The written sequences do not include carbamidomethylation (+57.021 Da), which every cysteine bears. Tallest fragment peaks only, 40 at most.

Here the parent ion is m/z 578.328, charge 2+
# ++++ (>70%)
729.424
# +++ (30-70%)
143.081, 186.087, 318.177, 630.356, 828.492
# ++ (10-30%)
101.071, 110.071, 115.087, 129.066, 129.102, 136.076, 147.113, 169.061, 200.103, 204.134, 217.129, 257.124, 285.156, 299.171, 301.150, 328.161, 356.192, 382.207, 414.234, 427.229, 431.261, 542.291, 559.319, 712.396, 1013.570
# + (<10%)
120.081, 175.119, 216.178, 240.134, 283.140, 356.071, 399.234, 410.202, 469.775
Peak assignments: 101.07 = Imm-Q; 115.09 = a2; 129.07 = AG internal; 129.10 = y1-H2O; 143.08 = b2; 147.11 = y1; 186.09 = GQ internal; 200.10 = b3; 204.13 = y2; 257.12 = AGQ internal; 285.16 = GQV internal; 299.17 = VAQ internal; 301.15 = y3-NH3; 318.18 = y3; 328.16 = b4; 356.19 = QLN internal; 399.23 = a5; 410.20 = b5-NH3; 414.23 = y4-NH3; 427.23 = b5; 431.26 = y4; 542.29 = y5-NH3; 559.32 = y5; 630.36 = y6; 712.40 = y7-NH3; 729.42 = y7; 828.49 = y8; 1013.57 = y10
Candidate peptides:
- AAGQVVAQLNGK, 50%
- AAGQVVAQINGK, 50%
The I/L forms fit the peaks equally well.
Measured neutral mass: 1154.641 Da

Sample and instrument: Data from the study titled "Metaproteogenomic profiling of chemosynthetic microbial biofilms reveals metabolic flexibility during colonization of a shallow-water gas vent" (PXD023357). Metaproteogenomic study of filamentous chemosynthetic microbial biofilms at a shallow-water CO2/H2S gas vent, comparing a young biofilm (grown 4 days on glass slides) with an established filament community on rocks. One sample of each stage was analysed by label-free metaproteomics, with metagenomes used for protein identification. Recorded for this sample: organism: microbial mat metagenome (Epsilon- and Gammaproteobacteria); material: filamentous microbial biofilm; setting: shallow-water marine gas vent, about 3 m depth; extract: total protein, Laemmli buffer and urea, in-gel trypsin digest; method: label-free nanoLC-MS/MS, C18, Q Exactive HF, data-dependent acquisition. Proteolysis was carried out with trypsin.